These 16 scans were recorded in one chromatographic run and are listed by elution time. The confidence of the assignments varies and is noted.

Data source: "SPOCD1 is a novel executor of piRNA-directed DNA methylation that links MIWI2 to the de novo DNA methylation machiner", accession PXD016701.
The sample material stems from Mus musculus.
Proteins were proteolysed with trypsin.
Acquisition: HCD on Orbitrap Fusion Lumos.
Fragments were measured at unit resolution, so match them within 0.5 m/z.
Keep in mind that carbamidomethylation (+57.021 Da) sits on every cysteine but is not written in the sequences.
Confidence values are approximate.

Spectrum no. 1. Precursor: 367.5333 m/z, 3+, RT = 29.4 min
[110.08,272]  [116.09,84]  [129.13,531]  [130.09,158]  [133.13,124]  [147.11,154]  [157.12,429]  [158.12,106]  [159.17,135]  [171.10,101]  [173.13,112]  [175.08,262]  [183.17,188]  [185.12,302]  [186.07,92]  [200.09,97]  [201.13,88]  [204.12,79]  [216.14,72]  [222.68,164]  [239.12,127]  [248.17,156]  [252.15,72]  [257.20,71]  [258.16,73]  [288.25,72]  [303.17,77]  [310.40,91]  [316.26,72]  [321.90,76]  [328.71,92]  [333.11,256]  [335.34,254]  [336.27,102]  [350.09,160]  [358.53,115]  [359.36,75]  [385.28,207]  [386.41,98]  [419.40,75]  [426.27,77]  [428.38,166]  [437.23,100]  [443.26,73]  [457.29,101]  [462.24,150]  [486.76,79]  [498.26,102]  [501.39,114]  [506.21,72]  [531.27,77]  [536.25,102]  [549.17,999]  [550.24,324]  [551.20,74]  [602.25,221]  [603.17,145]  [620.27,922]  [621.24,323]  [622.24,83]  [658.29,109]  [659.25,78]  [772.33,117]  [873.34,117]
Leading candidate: KVTNCLHTK 99%
Modifications: only the fixed ones; Molecular formula: C46H81N15O14S; Theoretical neutral mass: 1099.5808 Da; Matched intensity: 21%; Protein match: RCC1 and BTB domain-containing protein 1 (Rcbtb1, Q6NXM2); Location: 173-181
Ions assigned: {"y1": 147.11, "y2": 248.17, "y3": 385.28, "y4": 498.26, "y5": 658.29, "y6": 772.33, "y7": 873.34, "y7 2+": 437.23, "y8 2+": 486.76, "b4": 443.26, "y1-H2O": 129.13, "b4-NH3": 426.27, "a2": 200.09, "H immonium": 110.08}

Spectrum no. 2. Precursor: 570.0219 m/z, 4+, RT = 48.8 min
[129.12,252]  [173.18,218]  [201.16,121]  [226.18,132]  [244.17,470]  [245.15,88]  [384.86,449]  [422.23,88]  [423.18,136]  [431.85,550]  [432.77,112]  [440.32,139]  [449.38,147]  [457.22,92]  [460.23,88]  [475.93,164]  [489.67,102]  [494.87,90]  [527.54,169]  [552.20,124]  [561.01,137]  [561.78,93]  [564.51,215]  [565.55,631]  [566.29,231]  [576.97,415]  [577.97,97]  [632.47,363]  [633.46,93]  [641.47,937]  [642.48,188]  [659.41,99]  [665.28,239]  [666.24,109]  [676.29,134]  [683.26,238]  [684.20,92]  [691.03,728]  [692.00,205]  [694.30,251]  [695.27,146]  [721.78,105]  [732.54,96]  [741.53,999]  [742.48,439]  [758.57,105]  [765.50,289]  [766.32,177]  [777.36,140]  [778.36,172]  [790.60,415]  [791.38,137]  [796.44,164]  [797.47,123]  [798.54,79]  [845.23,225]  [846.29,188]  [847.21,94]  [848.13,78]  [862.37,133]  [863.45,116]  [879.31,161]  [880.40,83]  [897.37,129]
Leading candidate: GGGLHSSSLTVECSKTSESEPK 99%
Modifications: only the fixed ones; Molecular formula: C92H153N27O38S; Theoretical neutral mass: 2276.0591 Da; Matched intensity: 46%
Ions assigned: {"y2": 244.17, "y4": 460.23, "y6": 676.29, "y7": 777.36, "y10 2+": 576.97, "y11 2+": 641.47, "y12 2+": 691.03, "y13 2+": 741.53, "b5": 422.23, "b8": 683.26, "b9": 796.44, "b10": 897.37, "b10 2+": 449.38, "b17 2+": 845.23, "y1-H2O": 129.12, "y2-H2O": 226.18, "b9-H2O": 778.36, "b8-H2O or y18 3+": 665.28, "precursor-H2O 4+": 565.55, "b8 M+1": 684.20}

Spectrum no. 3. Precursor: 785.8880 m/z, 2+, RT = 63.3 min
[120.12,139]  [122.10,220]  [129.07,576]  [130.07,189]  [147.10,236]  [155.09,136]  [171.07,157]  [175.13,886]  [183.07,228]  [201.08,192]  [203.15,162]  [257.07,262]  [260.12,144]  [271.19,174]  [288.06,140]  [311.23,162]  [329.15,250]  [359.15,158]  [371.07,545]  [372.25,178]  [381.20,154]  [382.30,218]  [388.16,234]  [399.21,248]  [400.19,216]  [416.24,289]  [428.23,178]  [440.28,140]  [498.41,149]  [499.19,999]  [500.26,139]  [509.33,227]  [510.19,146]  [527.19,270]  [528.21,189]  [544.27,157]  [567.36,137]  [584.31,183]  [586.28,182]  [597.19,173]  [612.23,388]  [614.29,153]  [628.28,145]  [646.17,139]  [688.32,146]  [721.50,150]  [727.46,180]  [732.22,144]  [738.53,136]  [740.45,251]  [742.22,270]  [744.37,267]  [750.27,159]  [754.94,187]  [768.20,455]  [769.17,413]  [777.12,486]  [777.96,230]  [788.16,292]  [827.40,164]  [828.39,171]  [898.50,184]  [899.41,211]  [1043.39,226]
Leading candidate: [Gln->pyro-Glu]-QSELSVAEQEQALR 60% / another sequence or form 40%
Ions assigned: {"y1": 175.13, "y2": 288.06, "y3": 359.15, "y6": 744.37, "y9": 1043.39, "b8": 827.40, "y2-NH3": 271.19, "a2": 171.07, "precursor-H2O 2+": 777.12}

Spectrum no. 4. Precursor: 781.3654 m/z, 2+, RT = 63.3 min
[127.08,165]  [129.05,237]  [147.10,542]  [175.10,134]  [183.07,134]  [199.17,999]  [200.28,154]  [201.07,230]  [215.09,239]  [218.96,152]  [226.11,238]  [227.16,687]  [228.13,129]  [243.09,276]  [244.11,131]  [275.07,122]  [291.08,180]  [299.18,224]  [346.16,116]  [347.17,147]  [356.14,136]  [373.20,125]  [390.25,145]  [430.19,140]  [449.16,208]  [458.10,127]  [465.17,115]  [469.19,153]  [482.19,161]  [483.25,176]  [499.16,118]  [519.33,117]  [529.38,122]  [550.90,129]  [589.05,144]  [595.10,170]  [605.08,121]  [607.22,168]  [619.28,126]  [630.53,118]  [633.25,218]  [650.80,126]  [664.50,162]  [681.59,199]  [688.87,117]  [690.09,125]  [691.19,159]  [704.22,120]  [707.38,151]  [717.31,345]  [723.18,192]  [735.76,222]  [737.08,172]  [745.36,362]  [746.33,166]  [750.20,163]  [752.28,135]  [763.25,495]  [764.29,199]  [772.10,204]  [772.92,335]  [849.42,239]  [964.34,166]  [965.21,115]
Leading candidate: LIIEEDTDNENEK 99%
Modifications: none; Molecular formula: C64H104N16O29; Theoretical neutral mass: 1560.7155 Da; Matched intensity: 29%; Protein match: Bromodomain PHD finger transcription factor (Bptf, A2A654); Location: 489-501
Ions assigned: {"y1": 147.10, "y3": 390.25, "y4": 519.33, "y5": 633.25, "y7": 849.42, "y8": 964.34, "b2": 227.16, "b4": 469.19, "y1-H2O": 129.05, "y3-NH3": 373.20, "a2": 199.17, "y8 M+1": 965.21}

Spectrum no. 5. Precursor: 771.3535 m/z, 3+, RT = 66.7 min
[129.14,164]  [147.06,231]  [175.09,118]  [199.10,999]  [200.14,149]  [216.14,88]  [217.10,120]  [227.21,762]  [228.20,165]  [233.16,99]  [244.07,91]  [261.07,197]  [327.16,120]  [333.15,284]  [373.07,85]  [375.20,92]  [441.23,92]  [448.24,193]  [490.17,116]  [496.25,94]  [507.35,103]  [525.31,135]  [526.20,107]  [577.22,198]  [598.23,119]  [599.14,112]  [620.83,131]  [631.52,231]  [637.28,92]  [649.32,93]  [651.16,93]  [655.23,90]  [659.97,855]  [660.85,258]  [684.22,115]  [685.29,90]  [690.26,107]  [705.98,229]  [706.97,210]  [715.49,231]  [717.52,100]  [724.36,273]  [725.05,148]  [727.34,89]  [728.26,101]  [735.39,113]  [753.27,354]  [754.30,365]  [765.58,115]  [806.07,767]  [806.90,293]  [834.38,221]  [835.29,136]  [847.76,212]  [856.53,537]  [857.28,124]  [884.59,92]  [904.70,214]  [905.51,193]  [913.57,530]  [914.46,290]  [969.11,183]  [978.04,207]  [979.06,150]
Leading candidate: LLMENTYEGPDSQKEEDASR 90%
Modifications: none; Molecular formula: C95H150N26O39S; Theoretical neutral mass: 2311.0274 Da; Matched intensity: 49%; Protein match: Sister chromatid cohesion protein DCC1 (DSCC1, Q14AI0); Location: 147-166
Ions assigned: {"y1": 175.09, "y3": 333.15, "y4": 448.24, "y5": 577.22, "y7": 834.38, "y9 2+": 525.31, "y11 2+": 631.52, "y12 2+": 659.97, "y13 2+": 724.36, "y14 2+": 806.07, "y15 2+": 856.53, "y16 2+": 913.57, "y17 2+": 978.04, "b2": 227.21, "a2": 199.10, "y2-H2O or b4 2+": 244.07, "precursor-H2O 3+": 765.58, "y7 M+1": 835.29}

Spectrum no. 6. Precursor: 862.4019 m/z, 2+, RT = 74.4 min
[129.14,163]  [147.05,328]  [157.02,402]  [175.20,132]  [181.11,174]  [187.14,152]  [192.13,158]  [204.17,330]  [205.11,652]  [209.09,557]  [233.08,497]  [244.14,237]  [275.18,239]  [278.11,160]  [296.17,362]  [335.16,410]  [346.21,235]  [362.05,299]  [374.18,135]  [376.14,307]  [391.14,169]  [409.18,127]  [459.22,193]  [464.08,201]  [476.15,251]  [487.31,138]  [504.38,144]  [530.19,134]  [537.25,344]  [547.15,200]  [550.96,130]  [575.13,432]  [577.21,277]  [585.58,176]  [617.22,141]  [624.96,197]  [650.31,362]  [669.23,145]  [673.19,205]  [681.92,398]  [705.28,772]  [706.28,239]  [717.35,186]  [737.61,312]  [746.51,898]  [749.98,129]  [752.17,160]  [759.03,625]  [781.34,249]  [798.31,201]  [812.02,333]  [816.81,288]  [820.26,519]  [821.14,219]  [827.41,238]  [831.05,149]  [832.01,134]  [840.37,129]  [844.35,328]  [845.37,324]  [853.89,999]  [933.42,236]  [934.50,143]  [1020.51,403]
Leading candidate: TMENVESLDKLECR 99%
Modifications: only the fixed ones; Molecular formula: C69H118N20O27S2; Theoretical neutral mass: 1722.7917 Da; Matched intensity: 45%; Protein match: Paired amphipathic helix protein Sin3a (Sin3a, Q60520); Location: 1156-1169
Ions assigned: {"y1": 175.20, "y2": 335.16, "y3": 464.08, "y4": 577.21, "y5": 705.28, "y6": 820.26, "y7": 933.42, "y8": 1020.51, "y10 2+": 624.96, "y11 2+": 681.92, "y12 2+": 746.51, "y13 2+": 812.02, "b2": 233.08, "b3": 362.05, "b4": 476.15, "b5": 575.13, "y1-H2O": 157.02, "b4-NH3": 459.22, "a2": 205.11, "a5": 547.15, "y5 M+1": 706.28, "y6 M+1": 821.14, "y7 M+1": 934.50}

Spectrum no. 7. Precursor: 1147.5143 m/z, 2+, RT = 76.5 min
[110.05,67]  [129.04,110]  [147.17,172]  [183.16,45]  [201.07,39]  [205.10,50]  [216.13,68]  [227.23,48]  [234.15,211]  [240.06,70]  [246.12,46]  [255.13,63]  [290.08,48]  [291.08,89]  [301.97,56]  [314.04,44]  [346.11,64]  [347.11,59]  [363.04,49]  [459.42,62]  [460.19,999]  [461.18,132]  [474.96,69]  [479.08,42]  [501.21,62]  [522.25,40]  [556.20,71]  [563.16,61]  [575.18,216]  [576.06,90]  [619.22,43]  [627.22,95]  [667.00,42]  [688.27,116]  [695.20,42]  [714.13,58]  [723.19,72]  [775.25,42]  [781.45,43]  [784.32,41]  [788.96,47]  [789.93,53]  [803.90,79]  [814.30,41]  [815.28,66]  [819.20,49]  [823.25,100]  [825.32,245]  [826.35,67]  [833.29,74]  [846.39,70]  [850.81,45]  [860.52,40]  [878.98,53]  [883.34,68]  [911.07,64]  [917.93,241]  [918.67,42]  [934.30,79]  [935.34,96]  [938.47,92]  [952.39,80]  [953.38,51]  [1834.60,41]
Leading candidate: FGECSNKECPFLHIDPESK 99%
Modifications: only the fixed ones; Molecular formula: C99H148N26O33S2; Theoretical neutral mass: 2293.0144 Da; Matched intensity: 62%
Ions assigned: {"y1": 147.17, "y2": 234.15, "y3": 363.04, "y4": 460.19, "y5": 575.18, "y6": 688.27, "y7": 825.32, "y8": 938.47, "b2": 205.10, "b6": 695.20, "b7": 823.25, "b8": 952.39, "b15": 1834.60, "b15 2+": 917.93, "y1-H2O": 129.04, "y2-H2O": 216.13, "y3-NH3": 346.11, "b5-H2O": 563.16, "b8-H2O": 934.30, "b8-NH3": 935.34, "H immonium": 110.05, "y4 M+1": 461.18, "y5 M+1": 576.06, "y7 M+1": 826.35, "b8 M+1": 953.38}

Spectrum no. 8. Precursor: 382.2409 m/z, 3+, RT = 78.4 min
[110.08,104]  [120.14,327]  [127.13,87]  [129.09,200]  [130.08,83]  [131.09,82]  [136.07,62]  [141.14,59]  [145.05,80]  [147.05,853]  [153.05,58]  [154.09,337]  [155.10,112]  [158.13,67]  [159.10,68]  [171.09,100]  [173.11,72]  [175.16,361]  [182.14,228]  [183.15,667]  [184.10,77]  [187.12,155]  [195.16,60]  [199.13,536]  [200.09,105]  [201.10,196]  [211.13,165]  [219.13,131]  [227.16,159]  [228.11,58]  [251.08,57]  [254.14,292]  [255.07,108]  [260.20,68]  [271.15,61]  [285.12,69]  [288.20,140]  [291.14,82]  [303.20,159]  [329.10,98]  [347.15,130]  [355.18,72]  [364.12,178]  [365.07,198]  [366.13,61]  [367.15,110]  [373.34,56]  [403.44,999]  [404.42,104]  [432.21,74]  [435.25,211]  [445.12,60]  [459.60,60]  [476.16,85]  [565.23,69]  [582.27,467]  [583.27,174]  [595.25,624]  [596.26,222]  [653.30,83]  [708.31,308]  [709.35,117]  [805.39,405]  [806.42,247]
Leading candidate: LIIPIYEKR 99%
Modifications: none; Molecular formula: C55H93N13O13; Theoretical neutral mass: 1143.7016 Da; Matched intensity: 39%
Ions assigned: {"y1": 175.16, "y2": 303.20, "y3": 432.21, "y4": 595.25, "y5": 708.31, "y5 2+": 355.18, "y6": 805.39, "y6 2+": 403.44, "b2": 227.16, "b4 2+": 219.13, "y1-NH3": 158.13, "y2-H2O": 285.12, "a2": 199.13, "Y immonium": 136.07, "y4 M+1": 596.26, "y5 M+1": 709.35, "y6 M+1": 806.42}

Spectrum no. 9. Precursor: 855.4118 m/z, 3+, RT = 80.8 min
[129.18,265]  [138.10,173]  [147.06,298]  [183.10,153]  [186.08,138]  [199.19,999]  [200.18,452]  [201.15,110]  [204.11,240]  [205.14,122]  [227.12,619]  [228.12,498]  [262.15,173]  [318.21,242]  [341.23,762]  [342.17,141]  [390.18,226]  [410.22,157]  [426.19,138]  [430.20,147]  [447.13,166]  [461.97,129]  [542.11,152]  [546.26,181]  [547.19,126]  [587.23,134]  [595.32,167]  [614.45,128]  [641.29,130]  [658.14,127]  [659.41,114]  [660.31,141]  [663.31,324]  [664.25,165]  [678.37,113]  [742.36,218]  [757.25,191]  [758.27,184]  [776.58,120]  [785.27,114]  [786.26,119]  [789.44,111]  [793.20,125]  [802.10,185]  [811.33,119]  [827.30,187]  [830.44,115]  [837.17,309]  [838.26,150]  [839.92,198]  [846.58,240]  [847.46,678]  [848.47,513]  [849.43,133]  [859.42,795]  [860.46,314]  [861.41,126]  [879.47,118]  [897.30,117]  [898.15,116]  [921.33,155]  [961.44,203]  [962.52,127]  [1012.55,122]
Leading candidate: ILNLSTEDCTGTSSPEPVCIKDK 99%
Modifications: only the fixed ones; Molecular formula: C106H178N28O41S2; Theoretical neutral mass: 2563.2146 Da; Matched intensity: 36%; Protein match: Testis-expressed protein 15 (Tex15, F8VPN2); Location: 2540-2562
Ions assigned: {"y1": 147.06, "y2": 262.15, "y3": 390.18, "y5": 663.31, "y7": 859.42, "y7 2+": 430.20, "y15 2+": 839.92, "y16 2+": 897.30, "y18 2+": 1012.55, "b2": 227.12, "b3": 341.23, "a2": 199.19, "y5 M+1": 664.25, "y7 M+1": 860.46}

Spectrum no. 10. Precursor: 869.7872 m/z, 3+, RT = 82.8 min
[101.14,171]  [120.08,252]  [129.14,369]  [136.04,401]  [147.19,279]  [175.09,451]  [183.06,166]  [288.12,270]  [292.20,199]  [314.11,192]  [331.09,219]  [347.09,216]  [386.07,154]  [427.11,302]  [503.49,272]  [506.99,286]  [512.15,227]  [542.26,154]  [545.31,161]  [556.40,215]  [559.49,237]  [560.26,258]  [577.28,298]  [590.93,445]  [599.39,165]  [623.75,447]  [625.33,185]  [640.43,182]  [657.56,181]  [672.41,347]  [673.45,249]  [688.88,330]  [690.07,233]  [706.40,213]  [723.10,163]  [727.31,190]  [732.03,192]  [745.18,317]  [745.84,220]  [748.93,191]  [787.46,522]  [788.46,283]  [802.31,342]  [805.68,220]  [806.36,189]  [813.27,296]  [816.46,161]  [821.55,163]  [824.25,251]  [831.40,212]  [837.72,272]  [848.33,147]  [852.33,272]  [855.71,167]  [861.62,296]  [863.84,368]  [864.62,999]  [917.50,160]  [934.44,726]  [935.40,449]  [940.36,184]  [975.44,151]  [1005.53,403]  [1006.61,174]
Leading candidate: VAQGIREEEVSYQLAFNKQELR 99%
Modifications: none; Molecular formula: C114H183N33O37; Theoretical neutral mass: 2606.3453 Da; Matched intensity: 47%; Protein match: Exocyst complex component 1 (Exoc1, Q8R3S6); Location: 789-810
Ions assigned: {"y1": 175.09, "y2": 288.12, "y4": 545.31, "y6": 787.46, "y7": 934.44, "y8": 1005.53, "y8 2+": 503.49, "y10 2+": 623.75, "y12 2+": 748.93, "y20 3+": 813.27, "b6": 625.33, "b9 2+": 506.99, "b10 2+": 556.40, "b13 2+": 745.18, "b14 2+": 802.31, "b15 2+": 837.72, "y7-NH3": 917.50, "b11-H2O 2+": 590.93, "b12-H2O 2+": 672.41, "precursor-H2O 3+": 863.84, "F immonium": 120.08, "Y immonium": 136.04, "y6 M+1": 788.46, "y7 M+1": 935.40, "y8 M+1": 1006.61}

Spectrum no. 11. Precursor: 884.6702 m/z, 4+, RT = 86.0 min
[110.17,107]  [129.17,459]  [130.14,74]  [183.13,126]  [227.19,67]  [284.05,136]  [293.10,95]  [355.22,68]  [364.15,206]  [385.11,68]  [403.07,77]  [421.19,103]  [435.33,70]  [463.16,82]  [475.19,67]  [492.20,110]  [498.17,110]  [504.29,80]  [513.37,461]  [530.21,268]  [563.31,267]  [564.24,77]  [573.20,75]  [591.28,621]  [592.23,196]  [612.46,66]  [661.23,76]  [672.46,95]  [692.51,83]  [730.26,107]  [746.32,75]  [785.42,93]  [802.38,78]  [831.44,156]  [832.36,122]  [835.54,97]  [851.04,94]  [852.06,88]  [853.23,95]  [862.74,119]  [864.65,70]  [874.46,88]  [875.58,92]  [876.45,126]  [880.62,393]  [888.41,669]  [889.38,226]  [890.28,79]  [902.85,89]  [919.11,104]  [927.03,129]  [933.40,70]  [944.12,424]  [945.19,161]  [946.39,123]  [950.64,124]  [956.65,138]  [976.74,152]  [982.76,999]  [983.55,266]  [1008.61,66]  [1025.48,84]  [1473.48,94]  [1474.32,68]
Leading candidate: KYEAVPADASSSSEVKGEMWCVVHGTSLPGNSR 99%
Modifications: only the fixed ones; Molecular formula: C150H235N43O52S2; Theoretical neutral mass: 3534.6508 Da; Matched intensity: 53%; Protein match: Developmental pluripotency-associated protein 4 (Dppa4, Q8CCG4); Location: 205-237
Ions assigned: {"y5": 530.21, "y7": 730.26, "y8": 831.44, "y9": 888.41, "y10": 1025.48, "y10 2+": 513.37, "y12 2+": 612.46, "y13 2+": 692.51, "y14 2+": 785.42, "y15 2+": 851.04, "y17 2+": 944.12, "y18 3+": 672.46, "y23 3+": 835.54, "y24 3+": 864.65, "y28 2+": 1473.48, "y28 3+": 982.76, "b3": 421.19, "b4": 492.20, "b5": 591.28, "b8": 874.46, "b3-H2O": 403.07, "b4-NH3": 475.19, "b5-H2O": 573.20, "H immonium": 110.17, "b5 M+1": 592.23, "y9 M+1": 889.38}

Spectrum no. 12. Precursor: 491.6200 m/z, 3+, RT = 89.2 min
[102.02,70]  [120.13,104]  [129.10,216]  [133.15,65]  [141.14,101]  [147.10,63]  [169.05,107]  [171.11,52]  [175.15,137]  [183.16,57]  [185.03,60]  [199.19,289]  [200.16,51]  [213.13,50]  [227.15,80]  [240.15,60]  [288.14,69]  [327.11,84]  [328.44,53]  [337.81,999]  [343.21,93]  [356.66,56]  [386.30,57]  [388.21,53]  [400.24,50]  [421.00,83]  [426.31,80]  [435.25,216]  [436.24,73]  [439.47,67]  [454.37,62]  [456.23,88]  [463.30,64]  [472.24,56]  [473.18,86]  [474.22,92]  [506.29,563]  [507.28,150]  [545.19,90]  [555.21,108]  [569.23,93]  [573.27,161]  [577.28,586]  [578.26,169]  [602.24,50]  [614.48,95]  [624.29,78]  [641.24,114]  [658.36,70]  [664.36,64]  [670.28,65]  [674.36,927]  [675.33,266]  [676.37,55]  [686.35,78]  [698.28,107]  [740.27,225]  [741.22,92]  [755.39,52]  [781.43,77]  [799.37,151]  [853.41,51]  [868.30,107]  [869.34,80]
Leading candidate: IIKVDETPAAFLR 99%
Modifications: none; Molecular formula: C68H113N17O19; Theoretical neutral mass: 1471.8399 Da; Matched intensity: 60%; Protein match: Piwi-like protein 4 (Piwil4, Q8CGT6); Location: 517-529
Ions assigned: {"y1": 175.15, "y2": 288.14, "y3": 435.25, "y4": 506.29, "y5": 577.28, "y6": 674.36, "y6 2+": 337.81, "y7 2+": 388.21, "b2": 227.15, "b4": 454.37, "b5": 569.23, "b6": 698.28, "b7": 799.37, "b7 2+": 400.24, "b7-H2O": 781.43, "a2": 199.19, "a4": 426.31, "F immonium": 120.13, "y4 M+1": 507.28, "y5 M+1": 578.26, "y6 M+1": 675.33}

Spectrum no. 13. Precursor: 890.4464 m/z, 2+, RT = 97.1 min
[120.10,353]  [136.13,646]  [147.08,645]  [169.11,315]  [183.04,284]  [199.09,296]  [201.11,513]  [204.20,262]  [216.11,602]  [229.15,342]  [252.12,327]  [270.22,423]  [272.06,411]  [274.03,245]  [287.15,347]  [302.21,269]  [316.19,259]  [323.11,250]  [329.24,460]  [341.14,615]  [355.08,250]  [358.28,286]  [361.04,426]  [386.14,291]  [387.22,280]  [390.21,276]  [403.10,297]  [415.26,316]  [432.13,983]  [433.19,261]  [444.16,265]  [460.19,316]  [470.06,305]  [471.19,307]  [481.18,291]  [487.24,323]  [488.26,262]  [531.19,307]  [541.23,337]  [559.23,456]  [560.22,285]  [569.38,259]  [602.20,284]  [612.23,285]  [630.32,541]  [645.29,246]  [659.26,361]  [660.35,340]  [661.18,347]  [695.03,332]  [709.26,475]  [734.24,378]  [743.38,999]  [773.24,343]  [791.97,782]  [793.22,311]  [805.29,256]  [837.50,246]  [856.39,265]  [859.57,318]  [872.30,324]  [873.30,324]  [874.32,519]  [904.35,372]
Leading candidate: APTAFAAIYSQGGIPCR 99%
Modifications: only the fixed ones; Molecular formula: C79H122N22O23S; Theoretical neutral mass: 1778.8774 Da; Matched intensity: 34%
Ions assigned: {"y3": 432.13, "y6": 659.26, "y8": 874.32, "b2": 169.11, "b3": 270.22, "b4": 341.14, "b6": 559.23, "b7": 630.32, "b8": 743.38, "y8-H2O": 856.39, "b3-H2O": 252.12, "b4-H2O": 323.11, "b6-H2O": 541.23, "b7-H2O": 612.23, "y5 or a7": 602.20, "F immonium": 120.10, "Y immonium": 136.13, "y3 M+1": 433.19}

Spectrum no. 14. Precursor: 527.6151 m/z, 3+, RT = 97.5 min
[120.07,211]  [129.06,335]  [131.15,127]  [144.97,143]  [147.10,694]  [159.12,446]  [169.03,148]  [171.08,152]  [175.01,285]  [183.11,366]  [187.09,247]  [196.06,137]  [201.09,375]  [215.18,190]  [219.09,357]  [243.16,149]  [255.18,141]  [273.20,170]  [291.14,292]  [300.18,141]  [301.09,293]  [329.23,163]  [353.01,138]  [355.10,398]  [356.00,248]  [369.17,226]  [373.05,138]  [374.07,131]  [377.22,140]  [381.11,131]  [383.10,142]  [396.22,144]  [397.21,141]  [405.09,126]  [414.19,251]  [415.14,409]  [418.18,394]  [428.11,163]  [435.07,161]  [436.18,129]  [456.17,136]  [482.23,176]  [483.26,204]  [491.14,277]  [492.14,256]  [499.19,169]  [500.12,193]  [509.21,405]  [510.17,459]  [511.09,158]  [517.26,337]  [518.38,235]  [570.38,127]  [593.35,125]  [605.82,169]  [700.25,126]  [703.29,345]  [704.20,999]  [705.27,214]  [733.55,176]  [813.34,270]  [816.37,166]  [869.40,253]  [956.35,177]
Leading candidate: SSPVAHSVLWVWGR 99%
Modifications: none; Molecular formula: C74H109N21O18; Theoretical neutral mass: 1579.8259 Da; Matched intensity: 30%; Protein match: Tetratricopeptide repeat protein 17 (Ttc17, E9PVB5); Location: 474-487
Ions assigned: {"y3": 418.18, "y4": 517.26, "y5": 703.29, "y6": 816.37, "y9 2+": 570.38, "y10 2+": 605.82, "b8 2+": 383.10, "y4-H2O": 499.19, "a2": 147.10, "a5": 414.19, "b2 or y1": 175.01, "y12 2+ or b13 2+": 704.20, "W immonium": 159.12}

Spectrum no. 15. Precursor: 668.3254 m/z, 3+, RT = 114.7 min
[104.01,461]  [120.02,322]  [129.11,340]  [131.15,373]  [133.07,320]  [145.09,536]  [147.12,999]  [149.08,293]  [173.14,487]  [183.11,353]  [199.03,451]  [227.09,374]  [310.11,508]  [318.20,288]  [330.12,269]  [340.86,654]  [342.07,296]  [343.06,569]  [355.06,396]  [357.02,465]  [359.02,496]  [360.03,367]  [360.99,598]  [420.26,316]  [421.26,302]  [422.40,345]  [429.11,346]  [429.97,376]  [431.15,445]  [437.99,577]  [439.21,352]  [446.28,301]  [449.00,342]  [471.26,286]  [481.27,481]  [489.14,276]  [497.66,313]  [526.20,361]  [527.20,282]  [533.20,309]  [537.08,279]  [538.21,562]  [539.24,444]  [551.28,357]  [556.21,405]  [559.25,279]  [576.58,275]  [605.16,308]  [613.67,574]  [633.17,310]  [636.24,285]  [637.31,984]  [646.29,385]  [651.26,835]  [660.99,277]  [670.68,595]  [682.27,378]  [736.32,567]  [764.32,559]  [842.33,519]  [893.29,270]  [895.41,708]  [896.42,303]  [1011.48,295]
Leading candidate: TASGFISPLSAECMLQYK 90%
Modifications: only the fixed ones; Molecular formula: C88H139N21O28S2; Theoretical neutral mass: 2001.9540 Da; Matched intensity: 25%; Protein match: Protein phosphatase 1 regulatory subunit 21 (Ppp1r21, Q3TDD9); Location: 504-521
Ions assigned: {"y1": 147.12, "y2": 310.11, "y4": 551.28, "y5": 682.27, "y6": 842.33, "y11 2+": 670.68, "b2": 173.14, "b10 2+": 481.27, "b6-H2O": 559.25, "a2": 145.09, "a7": 636.24, "y3 or b9 2+": 437.99, "M immonium": 104.01, "F immonium": 120.02}

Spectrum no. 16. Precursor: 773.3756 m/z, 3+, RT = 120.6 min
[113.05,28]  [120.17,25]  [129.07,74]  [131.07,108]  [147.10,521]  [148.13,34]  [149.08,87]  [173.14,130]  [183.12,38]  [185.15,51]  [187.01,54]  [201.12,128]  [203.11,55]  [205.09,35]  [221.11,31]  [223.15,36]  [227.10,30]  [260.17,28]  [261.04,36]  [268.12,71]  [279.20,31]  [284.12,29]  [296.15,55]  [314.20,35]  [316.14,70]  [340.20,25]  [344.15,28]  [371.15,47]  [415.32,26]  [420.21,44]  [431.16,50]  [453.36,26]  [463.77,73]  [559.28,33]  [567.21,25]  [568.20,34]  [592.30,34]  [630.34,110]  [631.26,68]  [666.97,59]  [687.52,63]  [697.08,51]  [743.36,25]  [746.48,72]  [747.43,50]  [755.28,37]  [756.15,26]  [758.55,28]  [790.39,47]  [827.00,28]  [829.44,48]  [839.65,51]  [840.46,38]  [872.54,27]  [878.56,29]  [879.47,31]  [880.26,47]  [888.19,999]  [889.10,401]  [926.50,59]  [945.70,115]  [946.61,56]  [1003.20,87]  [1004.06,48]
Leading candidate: [Acetyl]-ASLDDPGEVREGFLCPLCLK 99%
Modifications: acetylation on the N-terminus; Molecular formula: C100H160N26O33S2; Theoretical neutral mass: 2317.1083 Da; Matched intensity: 54%; Protein match: Rabenosyn-5 (Rbsn, Q80Y56); Location: 2-21
Ions assigned: {"y1": 147.10, "y2": 260.17, "y2 2+": 131.07, "y3": 420.21, "y5": 630.34, "y6": 790.39, "y11 2+": 697.08, "y12 2+": 746.48, "y14 2+": 839.65, "y15 2+": 888.19, "y16 2+": 945.70, "y17 2+": 1003.20, "b2": 201.12, "b3": 314.20, "b9": 926.50, "b2-H2O": 183.12, "b3-H2O": 296.15, "a2": 173.14, "F immonium": 120.17}